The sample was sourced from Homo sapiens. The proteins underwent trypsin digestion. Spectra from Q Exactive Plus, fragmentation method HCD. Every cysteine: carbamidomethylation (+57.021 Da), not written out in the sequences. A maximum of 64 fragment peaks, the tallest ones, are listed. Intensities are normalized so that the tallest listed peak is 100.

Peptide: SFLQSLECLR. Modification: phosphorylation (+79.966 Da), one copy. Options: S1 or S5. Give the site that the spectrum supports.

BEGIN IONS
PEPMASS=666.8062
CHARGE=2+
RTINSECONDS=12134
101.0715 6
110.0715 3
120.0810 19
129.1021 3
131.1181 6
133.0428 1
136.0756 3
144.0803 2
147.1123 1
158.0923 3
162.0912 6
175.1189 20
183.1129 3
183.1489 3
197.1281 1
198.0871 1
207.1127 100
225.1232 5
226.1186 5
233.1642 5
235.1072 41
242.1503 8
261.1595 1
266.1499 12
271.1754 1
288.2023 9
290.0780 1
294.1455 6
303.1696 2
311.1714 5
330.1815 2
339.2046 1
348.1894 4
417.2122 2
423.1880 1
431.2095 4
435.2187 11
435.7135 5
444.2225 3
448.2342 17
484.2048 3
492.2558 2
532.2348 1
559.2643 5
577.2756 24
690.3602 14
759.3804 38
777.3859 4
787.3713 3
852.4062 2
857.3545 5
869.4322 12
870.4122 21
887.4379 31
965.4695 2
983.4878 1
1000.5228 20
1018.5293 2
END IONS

The peptide is SFLQS(ph)LECLR; the site is S5. It is S5, and not S1, that fits b2 at 235.1072, b3 at 348.1894 and y6 at 857.3545.

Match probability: 99%
Fragment ions:
ion	m/z
immonium Q	101.0715
immonium F	120.0810
immonium C(cam)	133.0428
y1-17	158.0923
y1	175.1189
a2	207.1127
int FL-28	233.1642
b2	235.1072
int LQ	242.1503
int FL	261.1595
y2-17	271.1754
y2	288.2023
int EC	290.0780
b3-18	330.1815
b3	348.1894
y3-17	431.2095
y7-98(2+)	444.2225
y3	448.2342
y7-18(2+)	484.2048
y4-18	559.2643
y4	577.2756
y5	690.3602
y6-98	759.3804
y6	857.3545
y7-98	887.4379
y8-98	1000.5228